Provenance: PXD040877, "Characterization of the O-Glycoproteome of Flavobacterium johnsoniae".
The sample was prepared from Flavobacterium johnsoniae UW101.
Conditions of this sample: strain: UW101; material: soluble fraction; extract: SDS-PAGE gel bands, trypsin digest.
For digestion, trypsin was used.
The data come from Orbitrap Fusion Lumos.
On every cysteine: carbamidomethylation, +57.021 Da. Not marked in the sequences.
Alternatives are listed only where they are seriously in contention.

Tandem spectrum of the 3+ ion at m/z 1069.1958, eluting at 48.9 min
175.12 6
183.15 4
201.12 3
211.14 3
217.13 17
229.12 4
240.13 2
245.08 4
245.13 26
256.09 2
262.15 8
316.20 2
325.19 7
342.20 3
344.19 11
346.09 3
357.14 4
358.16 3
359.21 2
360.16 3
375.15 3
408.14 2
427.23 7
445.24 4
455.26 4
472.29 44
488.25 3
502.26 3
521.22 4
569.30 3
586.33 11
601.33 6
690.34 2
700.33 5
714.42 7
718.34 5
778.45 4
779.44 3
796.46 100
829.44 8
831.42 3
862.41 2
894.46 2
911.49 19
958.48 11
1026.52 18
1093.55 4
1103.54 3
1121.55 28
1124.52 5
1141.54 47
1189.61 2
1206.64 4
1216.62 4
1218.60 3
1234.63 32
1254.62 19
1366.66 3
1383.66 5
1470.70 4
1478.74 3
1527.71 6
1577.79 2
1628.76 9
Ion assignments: 175.12 (y1), 183.15 (IP-CO internal), 201.12 (VT internal), 211.14 (IP internal), 217.13 (PF-CO internal), 229.12 (VE internal), 245.08 (DE internal), 245.13 (PF internal), 262.15 (y2), 325.19 (PLN internal), 342.20 (VEL internal), 344.19 (PFV internal), 346.09 (N[Deamidated]DD internal), 358.16 (LDE internal), 359.21 (b3), 360.16 (MVE internal), 375.15 (TGSE internal), 408.14 (DEY internal), 445.24 (PFVT internal), 455.26 (y4-NH3), 472.29 (y4), 488.25 (b4), 502.26 (PFVTG internal), 521.22 (LDEY internal), 569.30 (y5-NH3), 586.33 (y5), 601.33 (b5), 714.42 (b6), 778.45 (y7-H2O), 779.44 (y7-NH3), 796.46 (y7), 829.44 (b7), 831.42 (b14-NH3++), 894.46 (y8-NH3), 911.49 (y8), 958.48 (b8), 1026.52 (y9), 1093.55 (a9), 1103.54 (b9-H2O), 1121.55 (b9), 1124.52 (y10-NH3), 1141.54 (y10), 1206.64 (a10), 1216.62 (b10-H2O), 1234.63 (b10), 1254.62 (y11), 1383.66 (y12), 1470.70 (y13), 1478.74 (b12), 1527.71 (y14), 1628.76 (y15)
Putative peptide: KMVELLDEYIPFVTGSEIN[Deamidated]DDPLNPISR
Assignment confidence: 0.99
Mods: deamidation on N19
Formula: C143H225N33O48S
Calculated monoisotopic mass: 3204.5900 Da
Share of listed intensity explained: 93%
Bonds covered: 22 of 27
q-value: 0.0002
Neutral mass: 3204.566 Da